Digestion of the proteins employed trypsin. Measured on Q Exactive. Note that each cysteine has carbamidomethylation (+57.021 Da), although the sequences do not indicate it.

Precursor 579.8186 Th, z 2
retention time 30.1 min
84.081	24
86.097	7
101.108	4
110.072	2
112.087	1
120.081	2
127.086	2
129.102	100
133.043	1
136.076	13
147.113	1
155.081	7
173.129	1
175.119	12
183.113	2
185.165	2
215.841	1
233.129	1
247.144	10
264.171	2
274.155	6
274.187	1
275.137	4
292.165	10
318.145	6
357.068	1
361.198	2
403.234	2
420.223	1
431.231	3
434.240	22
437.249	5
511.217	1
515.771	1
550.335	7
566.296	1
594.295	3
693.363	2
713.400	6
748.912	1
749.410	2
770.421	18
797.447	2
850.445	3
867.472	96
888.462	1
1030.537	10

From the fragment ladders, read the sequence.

Converting the precursor at m/z 579.8186 (2+) to neutral mass gives 1157.623 Da.

Start at 19.018 (water plus a proton) and follow the y series from the C-terminus:
y1 175.119: +156.101 = R
y2 274.187: +99.068 = V
y3 437.249: +163.062 = Y
y4 550.335: +113.086 = L/I
y5 713.400: +163.065 = Y
y6 770.421: +57.021 = G
y7 867.472: +97.051 = P
y8 1030.537: +163.065 = Y
What remains between the final y ion and the whole peptide (MH+)? 128.09 = K

The match is the peptide KYPGYIYVR. Its calculated mass is 1157.623 Da. The steps do not tell L from I, so the letters chosen there are not shown by the ladders.

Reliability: high
Explained peaks: y1 = 175.119 | y2 = 274.187 | y3 = 437.249 | y4 = 550.335 | y5 = 713.400 | y6 = 770.421 | y7 = 867.472 | y7^2 = 434.240 | y8 = 1030.537 | y8^2 = 515.771 | b2 = 292.165 | y3-NH3 = 420.223 | y7-NH3 = 850.445 | b2-H2O = 274.155 | b2-NH3 = 275.137 | a1 = 101.108 | a2 = 264.171 | PG-CO internal = 127.086 | PG internal = 155.081 | YPG internal = 318.145 | PGYI internal = 431.231 | PGYIY internal = 594.295 | PGYIYV internal = 693.363 | imm K-NH3 = 84.081 | imm L/I = 86.097 | imm R-NH3 = 112.087 | imm Y = 136.076